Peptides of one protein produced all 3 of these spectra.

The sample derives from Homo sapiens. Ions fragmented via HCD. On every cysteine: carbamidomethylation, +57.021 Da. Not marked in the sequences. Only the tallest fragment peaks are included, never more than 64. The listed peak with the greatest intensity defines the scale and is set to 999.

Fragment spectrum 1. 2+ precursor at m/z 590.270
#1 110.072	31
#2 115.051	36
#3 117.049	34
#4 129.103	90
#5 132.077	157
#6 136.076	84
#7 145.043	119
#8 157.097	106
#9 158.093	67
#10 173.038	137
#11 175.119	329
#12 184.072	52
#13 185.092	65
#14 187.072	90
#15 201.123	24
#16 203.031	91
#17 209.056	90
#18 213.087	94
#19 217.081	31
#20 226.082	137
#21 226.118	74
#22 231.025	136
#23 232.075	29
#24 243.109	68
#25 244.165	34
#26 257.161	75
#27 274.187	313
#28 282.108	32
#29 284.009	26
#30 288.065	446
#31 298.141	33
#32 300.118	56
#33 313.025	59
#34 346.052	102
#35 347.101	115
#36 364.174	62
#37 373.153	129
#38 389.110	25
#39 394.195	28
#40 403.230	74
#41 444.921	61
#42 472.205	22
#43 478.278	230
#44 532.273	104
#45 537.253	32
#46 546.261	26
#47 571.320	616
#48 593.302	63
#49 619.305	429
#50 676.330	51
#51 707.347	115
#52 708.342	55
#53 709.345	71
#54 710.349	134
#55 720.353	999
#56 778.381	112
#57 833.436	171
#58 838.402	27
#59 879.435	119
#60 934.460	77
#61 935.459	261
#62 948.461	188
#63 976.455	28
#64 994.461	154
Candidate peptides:
#1 CADITSEEVR	0.99
Matched peaks: 158.093 [y1-NH3]; 175.119 [y1]; 232.075 [b2]; 257.161 [y2-NH3]; 274.187 [y2]; 347.101 [b3]; 403.230 [y3]; 532.273 [y4]; 619.305 [y5]; 720.353 [y6]; 833.436 [y7]; 948.461 [y8]

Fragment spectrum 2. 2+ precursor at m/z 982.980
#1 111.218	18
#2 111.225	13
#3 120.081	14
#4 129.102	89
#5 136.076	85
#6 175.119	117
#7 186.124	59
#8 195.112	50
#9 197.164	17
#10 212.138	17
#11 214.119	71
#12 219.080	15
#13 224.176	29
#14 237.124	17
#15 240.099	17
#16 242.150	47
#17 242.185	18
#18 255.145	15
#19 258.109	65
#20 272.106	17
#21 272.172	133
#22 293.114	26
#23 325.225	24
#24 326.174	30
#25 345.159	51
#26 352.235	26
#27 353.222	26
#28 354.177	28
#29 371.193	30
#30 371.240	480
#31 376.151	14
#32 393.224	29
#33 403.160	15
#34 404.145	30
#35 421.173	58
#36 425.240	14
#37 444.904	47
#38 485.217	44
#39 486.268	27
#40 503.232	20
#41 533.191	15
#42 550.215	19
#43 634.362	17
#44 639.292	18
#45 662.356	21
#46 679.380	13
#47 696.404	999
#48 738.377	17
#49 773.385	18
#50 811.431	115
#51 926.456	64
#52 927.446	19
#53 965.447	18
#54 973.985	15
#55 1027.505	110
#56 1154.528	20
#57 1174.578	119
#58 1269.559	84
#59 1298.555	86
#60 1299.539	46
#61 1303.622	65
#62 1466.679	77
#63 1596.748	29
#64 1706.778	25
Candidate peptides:
#1 KIQEYEFTDDPIDVPR	0.99
Matched peaks: 120.081 [imm F]; 136.076 [imm Y]; 175.119 [y1]; 224.176 [b2-H2O]; 240.099 [internal QE-H2O]; 242.150 [internal IQ]; 242.185 [b2]; 255.145 [y2-NH3]; 258.109 [internal QE]; 272.172 [y2]; 293.114 [internal EY]; 326.174 [internal DPI]; 352.235 [b3-H2O]; 353.222 [b3-NH3]; 371.193 [internal IQE]; 371.240 [y3]; 403.160 [internal QEY-H2O]; 421.173 [internal QEY]; 425.240 [internal PIDV]; 486.268 [y4]; 550.215 [internal QEYE]; 662.356 [b5]; 679.380 [y6-NH3]; 696.404 [y6]; 773.385 [b6-H2O]; 811.431 [y7]; 926.456 [y8]; 973.985 [p-H2O++]; 1027.505 [y9]; 1154.528 [b9]; 1174.578 [y10]; 1269.559 [b10]; 1303.622 [y11]; 1466.679 [y12]

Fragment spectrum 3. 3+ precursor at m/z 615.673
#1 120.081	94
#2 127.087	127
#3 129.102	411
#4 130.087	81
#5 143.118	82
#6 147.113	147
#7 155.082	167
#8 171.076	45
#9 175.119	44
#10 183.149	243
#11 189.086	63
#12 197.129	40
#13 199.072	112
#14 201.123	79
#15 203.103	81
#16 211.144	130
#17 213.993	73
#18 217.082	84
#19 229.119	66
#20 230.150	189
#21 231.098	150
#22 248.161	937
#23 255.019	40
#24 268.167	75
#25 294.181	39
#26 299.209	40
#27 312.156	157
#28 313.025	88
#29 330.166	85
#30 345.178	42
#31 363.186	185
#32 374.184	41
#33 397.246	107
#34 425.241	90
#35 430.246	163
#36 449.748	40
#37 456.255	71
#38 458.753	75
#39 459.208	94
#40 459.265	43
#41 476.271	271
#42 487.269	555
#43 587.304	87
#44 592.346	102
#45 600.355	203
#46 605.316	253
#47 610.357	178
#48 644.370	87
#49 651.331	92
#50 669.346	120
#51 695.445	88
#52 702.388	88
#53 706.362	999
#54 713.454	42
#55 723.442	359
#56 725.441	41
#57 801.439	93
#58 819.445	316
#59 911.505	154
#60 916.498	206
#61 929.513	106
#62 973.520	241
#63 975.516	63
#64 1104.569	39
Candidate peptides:
#1 ADKKKGLMGPLTELDTK	0.90
Matched peaks: 127.087 [internal GP-CO]; 129.102 [y1-H2O]; 130.087 [y1-NH3]; 147.113 [y1]; 155.082 [internal GP]; 183.149 [internal PL-CO]; 189.086 [internal DT-CO]; 199.072 [internal DT-H2O]; 201.123 [internal LD-CO]; 203.103 [internal TE-CO]; 211.144 [internal PL]; 217.082 [internal DT]; 229.119 [internal LD]; 230.150 [y2-H2O]; 231.098 [internal TE]; 248.161 [y2]; 268.167 [internal GPL]; 299.209 [internal KGL]; 312.156 [internal LDT-H2O]; 330.166 [internal LDT]; 345.178 [y3-H2O]; 363.186 [y3]; 430.246 [internal KGLM]; 449.748 [y8-H2O++]; 456.255 [b9-H2O++]; 458.753 [y8++]; 459.208 [internal TELD]; 476.271 [y4]; 487.269 [y9++]; 587.304 [y5-H2O]; 605.316 [y5]; 669.346 [internal PLTELD]; 706.362 [y6]; 723.442 [b7-H2O]; 801.439 [y7-H2O]; 819.445 [y7]; 911.505 [b9-H2O]; 916.498 [y8]; 929.513 [b9]; 973.520 [y9]; 1104.569 [y10]

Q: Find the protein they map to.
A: Transcriptional adapter 3 (TADA3, O75528).

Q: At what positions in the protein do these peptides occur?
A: KIQEYEFTDDPIDVPR (129-144), CADITSEEVR (162-171), ADKKKGLMGPLTELDTK (219-235).

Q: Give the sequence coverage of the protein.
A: Of the 432 residues in the protein, the peptides cover 43, or 10%.